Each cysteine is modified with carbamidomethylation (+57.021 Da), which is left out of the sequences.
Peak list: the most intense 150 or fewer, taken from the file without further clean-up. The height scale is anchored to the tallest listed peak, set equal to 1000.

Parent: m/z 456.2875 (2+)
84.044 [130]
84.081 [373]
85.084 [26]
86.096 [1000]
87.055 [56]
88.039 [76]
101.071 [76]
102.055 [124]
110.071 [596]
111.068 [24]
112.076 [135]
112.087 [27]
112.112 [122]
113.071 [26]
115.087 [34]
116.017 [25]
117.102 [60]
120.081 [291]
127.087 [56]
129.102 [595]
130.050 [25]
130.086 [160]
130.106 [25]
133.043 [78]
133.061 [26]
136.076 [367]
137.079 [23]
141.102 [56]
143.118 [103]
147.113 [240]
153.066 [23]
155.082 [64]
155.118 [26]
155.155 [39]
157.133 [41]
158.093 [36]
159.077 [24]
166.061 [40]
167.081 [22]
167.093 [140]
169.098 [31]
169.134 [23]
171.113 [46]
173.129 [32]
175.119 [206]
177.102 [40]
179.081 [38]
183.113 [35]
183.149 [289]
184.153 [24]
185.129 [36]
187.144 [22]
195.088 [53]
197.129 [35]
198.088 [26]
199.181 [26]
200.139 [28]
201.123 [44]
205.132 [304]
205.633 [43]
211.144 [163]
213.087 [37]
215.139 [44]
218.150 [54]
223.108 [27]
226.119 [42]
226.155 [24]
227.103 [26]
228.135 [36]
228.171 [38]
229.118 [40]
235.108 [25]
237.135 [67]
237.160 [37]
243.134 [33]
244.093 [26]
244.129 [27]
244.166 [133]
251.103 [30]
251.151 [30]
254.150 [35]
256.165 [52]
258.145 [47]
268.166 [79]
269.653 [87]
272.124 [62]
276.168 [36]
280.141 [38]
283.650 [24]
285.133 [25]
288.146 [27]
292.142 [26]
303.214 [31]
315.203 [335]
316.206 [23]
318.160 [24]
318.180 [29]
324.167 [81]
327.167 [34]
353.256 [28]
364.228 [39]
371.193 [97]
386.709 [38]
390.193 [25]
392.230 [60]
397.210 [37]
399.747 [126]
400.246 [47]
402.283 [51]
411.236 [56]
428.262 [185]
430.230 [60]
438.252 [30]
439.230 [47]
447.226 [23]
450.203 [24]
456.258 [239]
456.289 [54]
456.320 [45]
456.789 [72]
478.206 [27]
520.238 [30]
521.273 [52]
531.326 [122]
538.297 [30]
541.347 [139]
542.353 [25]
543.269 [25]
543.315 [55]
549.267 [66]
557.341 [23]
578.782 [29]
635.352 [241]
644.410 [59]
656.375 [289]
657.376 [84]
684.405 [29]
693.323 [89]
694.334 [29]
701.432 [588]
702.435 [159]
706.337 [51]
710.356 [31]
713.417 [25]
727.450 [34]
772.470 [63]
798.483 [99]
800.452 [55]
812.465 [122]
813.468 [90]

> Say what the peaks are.
mz,ion
86.096,immonium L/I
701.432,y_6
84.081,immonium K-NH3
183.149,a_2
175.119,y_1
211.144,b_2
702.435,y_6 iso1
399.747,y_7(2+)
798.483,y_7
268.166,b_3
644.410,y_5
456.289,parent(2+)
400.246,y_7(2+) iso1
158.093,y_1-NH3
684.405,y_6-NH3
112.087,immonium R-NH3
85.084,immonium K-NH3 iso1
184.153,a_2 iso1

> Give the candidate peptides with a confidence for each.
LPGN[Deamidated]LKLR (confidence 95%)

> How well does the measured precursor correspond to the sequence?
By calculation the m/z is 456.2873, which means an error of +0.5 ppm.

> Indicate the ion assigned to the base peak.
Peak m/z 86.096 -> immonium L/I: the immonium ion of leucine or isoleucine.

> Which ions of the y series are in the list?
y1, y5, y6 and y7.

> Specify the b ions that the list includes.
b2 and b3.